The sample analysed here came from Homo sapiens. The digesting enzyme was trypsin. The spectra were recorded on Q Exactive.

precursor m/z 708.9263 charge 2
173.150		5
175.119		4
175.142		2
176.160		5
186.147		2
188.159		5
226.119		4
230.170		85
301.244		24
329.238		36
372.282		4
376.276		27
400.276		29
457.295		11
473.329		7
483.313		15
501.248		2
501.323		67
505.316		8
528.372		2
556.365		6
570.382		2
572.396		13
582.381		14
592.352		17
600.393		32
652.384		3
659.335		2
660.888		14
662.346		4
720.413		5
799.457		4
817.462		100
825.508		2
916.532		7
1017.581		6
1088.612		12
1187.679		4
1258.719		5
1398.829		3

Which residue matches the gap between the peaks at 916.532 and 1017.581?
Gap 101.049: threonine (T), residue mass 101.048.

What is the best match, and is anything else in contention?
(tmt)-VATVPQSEK(tmt) - confident

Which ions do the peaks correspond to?
817.462 [y5], 230.170 [tag ion], 501.323 [b3], 329.238 [b1], 600.393 [b4], 400.276 [b2], 376.276 [y1], 301.244 [a1], 592.352 [y3], 483.313 [b3-H2O], 582.381 [b4-H2O], 572.396 [a4], 1088.612 [y8], 505.316 [y2], 473.329 [a3], 916.532 [y6], 1017.581 [y7], 720.413 [y4], 226.119 [int(PQ)], 799.457 [y5-H2O], 372.282 [a2], 825.508 [b6]